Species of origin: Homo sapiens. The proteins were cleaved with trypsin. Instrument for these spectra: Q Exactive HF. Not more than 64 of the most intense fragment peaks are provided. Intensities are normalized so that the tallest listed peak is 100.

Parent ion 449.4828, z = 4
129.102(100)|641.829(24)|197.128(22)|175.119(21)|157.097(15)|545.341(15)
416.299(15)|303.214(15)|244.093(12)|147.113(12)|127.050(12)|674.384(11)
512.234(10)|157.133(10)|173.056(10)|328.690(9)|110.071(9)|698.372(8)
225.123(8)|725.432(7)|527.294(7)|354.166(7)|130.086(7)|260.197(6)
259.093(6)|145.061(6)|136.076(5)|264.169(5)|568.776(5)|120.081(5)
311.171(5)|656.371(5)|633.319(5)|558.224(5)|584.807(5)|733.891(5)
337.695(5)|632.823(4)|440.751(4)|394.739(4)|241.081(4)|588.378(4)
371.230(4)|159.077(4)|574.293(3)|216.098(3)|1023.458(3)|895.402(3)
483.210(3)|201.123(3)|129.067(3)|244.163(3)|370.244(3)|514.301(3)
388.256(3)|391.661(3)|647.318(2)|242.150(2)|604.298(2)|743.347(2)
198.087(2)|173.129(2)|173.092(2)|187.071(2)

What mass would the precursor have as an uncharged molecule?
1793.902 Da, i.e. (m/z − 1.00728) × 4.

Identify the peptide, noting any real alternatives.
GVGDAINN(deam)GRDHSIQIK
Confidence: confident

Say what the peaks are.
147.113 is y1 +K, 260.197 is y2 +I, 388.256 is y3 +Q, 588.378 is y5 +SI, 725.432 is y6 +H, 527.294 is y9 2+ +GRD, 584.807 is y10 2+ +N(deam), 641.829 is y11 2+ +N, 698.372 is y12 2+ +I, 733.891 is y13 2+ +A, 157.097 is b2 +GV, 130.086 is y1-NH3, 370.244 is y3-H2O, 371.230 is y3-NH3, 632.823 is y11-H2O 2+, 633.319 is y11-NH3 2+, 129.102 is a2, 145.061 is int(GD-CO), 159.077 is int(DA-CO), 173.056 is int(GD), 173.129 is int(SI-CO), 187.071 is int(DA), 201.123 is int(SI), 242.150 is int(IQ), 244.093 is int(GDA), 110.071 is immonium H

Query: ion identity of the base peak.
The peak at m/z 129.102 is assigned to a2, which represents the first 2 residues (GV), charge 1+, minus CO.

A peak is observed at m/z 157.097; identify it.
At m/z 157.097 the ion is b2, which denotes the first 2 residues (GV), charge 1+.